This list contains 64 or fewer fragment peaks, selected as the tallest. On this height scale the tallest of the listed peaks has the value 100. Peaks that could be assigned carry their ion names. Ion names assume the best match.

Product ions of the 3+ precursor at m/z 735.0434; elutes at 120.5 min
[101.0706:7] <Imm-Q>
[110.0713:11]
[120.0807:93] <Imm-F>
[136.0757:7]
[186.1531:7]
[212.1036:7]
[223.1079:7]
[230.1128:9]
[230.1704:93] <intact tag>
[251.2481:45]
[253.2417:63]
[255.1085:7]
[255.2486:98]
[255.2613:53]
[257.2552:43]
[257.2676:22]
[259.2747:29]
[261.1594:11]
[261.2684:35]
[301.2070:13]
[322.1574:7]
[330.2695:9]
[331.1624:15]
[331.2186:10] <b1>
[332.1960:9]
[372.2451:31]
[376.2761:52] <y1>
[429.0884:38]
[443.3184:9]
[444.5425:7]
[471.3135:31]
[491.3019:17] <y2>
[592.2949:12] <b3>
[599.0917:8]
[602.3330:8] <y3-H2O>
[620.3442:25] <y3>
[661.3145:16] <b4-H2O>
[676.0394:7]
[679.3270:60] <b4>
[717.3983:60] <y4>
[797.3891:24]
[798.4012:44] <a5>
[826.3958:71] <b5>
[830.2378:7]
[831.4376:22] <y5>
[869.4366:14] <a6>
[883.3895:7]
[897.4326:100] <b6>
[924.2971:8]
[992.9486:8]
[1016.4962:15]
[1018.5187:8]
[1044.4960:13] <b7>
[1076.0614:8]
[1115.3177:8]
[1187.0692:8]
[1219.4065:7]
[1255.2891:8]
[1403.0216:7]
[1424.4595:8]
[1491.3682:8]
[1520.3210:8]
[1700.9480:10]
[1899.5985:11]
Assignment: (tmt)-TC(cam)TSFAFTQVNPEDK(tmt)
Confidence: 0.99
Mass error: +2.3 ppm; Matched intensity: 47%; Backbone bonds with an ion: 11 of 14; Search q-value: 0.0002; Protein match: 60S ribosomal protein L7a (A0A3Q2E8Q3); Taxon: Cyprinodon variegatus; Residues whose order the peaks leave open: C2-T3, T8-V10

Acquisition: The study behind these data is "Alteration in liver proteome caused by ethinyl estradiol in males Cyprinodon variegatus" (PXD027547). Sample from Cyprinodon variegatus. Sample conditions: run type: fraction series; material: liver; sex: male; TMT mix: 5 ethinyl estradiol 100 ng/L pools and 5 solvent control (DMSO) pools; time: 7 days exposure. Protease for the digest: trypsin. Instrument: LTQ Orbitrap Elite.